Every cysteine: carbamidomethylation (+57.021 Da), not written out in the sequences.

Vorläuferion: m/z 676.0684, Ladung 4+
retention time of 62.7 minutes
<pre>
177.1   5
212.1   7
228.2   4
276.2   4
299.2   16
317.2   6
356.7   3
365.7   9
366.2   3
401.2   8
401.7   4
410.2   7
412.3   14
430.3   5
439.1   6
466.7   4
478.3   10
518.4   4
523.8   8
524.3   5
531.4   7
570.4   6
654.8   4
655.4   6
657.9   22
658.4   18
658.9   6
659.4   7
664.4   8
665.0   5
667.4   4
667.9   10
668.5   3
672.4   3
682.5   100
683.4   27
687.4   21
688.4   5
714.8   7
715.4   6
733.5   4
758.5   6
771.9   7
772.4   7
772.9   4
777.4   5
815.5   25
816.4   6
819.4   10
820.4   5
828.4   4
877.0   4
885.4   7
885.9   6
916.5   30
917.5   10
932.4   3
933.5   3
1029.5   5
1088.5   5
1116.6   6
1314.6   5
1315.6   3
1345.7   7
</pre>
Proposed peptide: unassigned
Measured neutral mass: 2700.244 Da

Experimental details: The sample analysed here came from Homo sapiens. The proteins had been digested by trypsin. Setup: Orbitrap Fusion Lumos, HCD. MS2 resolution: low (0.5 m/z tolerance).